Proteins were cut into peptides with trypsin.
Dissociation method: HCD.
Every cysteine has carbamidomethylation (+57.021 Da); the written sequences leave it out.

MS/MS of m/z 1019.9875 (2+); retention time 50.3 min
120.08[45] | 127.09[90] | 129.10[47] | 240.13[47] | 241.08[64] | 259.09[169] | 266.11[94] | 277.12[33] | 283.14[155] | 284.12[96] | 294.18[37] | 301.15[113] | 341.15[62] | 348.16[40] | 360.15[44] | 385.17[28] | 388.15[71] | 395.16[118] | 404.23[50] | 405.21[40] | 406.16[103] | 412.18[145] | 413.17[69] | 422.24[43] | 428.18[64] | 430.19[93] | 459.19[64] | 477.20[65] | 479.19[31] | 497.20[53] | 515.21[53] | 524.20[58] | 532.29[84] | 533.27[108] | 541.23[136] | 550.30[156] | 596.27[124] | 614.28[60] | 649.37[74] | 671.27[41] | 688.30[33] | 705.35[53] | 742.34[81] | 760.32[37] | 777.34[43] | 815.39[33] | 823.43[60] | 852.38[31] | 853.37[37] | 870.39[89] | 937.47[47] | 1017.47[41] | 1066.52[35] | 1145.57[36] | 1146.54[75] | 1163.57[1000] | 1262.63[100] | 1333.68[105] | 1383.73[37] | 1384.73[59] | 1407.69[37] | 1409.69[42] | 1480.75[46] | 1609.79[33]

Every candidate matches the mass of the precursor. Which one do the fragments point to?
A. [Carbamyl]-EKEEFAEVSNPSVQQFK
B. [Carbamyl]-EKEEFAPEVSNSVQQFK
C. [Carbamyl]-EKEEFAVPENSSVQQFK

C.

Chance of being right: 0.99
Marked peaks: y2 (294.18), y3 (422.24), y4 (550.30), y5 (649.37), y7 (823.43), y8 (937.47), y9 (1066.52), y10 (1163.57), y11 (1262.63), y12 (1333.68), y13 (1480.75), y14 (1609.79), b2 (301.15), b3 (430.19), b6 (777.34), y1-18 (129.10), y3-18 (404.23), y3-17 (405.21), y4-18 (532.29), y4-17 (533.27), y10-18 (1145.57), y10-17 (1146.54), b2-18 (283.14), b2-17 (284.12), b3-18 (412.18), b3-17 (413.17), b4-18 (541.23), b5-18 (688.30), b6-17 (760.32), int(EE-18) (241.08), int(EE) (259.09), int(EF) (277.12), int(PEN) (341.15), int(EFA) (348.16), int(EEF-18) (388.15), int(EEF) (406.16), int(PENS) (428.18), int(EEFA) (477.20), int(PENSS) (515.21), int(PENSSV) (614.28), imm. F (120.08)